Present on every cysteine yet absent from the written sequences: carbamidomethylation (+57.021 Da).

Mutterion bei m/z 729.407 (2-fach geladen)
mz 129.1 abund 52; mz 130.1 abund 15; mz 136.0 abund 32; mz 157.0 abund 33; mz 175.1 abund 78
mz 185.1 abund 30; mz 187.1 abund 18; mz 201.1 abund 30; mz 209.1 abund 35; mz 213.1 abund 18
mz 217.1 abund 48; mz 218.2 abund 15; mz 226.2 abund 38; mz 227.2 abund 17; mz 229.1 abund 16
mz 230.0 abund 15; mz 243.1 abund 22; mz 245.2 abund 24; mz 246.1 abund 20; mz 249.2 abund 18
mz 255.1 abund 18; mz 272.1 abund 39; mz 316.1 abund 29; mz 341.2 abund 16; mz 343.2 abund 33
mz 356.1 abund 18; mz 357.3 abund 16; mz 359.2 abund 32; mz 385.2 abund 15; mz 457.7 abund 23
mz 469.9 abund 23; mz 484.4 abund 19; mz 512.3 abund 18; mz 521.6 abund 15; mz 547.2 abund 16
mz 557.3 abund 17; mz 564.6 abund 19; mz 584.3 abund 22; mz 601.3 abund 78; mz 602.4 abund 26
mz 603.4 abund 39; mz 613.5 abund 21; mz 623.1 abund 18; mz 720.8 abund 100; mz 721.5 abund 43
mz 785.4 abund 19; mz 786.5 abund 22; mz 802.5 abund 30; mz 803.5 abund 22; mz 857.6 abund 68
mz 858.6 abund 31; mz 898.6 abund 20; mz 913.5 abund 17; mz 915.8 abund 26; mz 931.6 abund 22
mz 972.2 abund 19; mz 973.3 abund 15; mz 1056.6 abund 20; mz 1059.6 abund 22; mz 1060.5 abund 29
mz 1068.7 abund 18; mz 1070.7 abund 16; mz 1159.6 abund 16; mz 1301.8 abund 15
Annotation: 175.1 is y1 | 786.5 is y7 | 857.6 is y8 | 1301.8 is y12 | 272.1 is b2 | 385.2 is b3 | 601.3 is b5 | 785.4 is b7 | 898.6 is b8 | 1056.6 is b10 | 157.0 is y1-H2O | 255.1 is b2-NH3 | 584.3 is b5-NH3 | 129.1 is a1 | 720.8 is parent-H2O^2 | 602.4 is b5 M+1 | 858.6 is y8 M+1
Suggested sequence: RDITDALLSALNR
Confidence: 99%
Close rivals: -
Theoretical neutral mass: 1456.7998 Da
Explained intensity: 38%
Neutral mass: 1456.799 Da
Order not shown by the fragments: T4-D5, S9-A10, L11-N12

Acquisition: Origin (species): Mycolicibacterium smegmatis. enzyme=trypsin. The spectra were recorded on Orbitrap Fusion. MS2 resolution: low (0.5 m/z tolerance).